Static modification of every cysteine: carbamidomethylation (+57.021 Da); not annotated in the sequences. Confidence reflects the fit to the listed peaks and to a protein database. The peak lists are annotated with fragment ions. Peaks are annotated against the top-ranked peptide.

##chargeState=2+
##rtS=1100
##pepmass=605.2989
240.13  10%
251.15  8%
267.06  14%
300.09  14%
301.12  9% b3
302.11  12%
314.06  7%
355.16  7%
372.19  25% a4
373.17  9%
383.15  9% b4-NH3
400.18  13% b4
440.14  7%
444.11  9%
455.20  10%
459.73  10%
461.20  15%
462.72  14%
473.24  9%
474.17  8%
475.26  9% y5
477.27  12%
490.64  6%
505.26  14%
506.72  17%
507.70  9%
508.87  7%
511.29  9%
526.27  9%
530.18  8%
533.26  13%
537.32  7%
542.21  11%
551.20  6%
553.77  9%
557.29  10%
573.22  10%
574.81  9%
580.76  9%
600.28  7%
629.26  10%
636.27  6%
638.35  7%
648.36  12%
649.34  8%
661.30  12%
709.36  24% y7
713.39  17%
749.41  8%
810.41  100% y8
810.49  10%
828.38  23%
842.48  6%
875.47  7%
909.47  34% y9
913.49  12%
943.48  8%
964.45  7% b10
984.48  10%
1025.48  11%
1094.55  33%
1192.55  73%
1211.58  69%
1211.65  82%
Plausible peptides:
1. GQDVTYASAAAR, medium
Measured neutral mass: 1208.583 Da

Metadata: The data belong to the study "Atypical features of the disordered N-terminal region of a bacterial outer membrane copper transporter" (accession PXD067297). Organism(s): Caulobacter vibrioides NA1000. Sample details: strain: NA1000; medium: PYE. The proteins had been digested by trypsin. Data acquired on timsTOF Pro.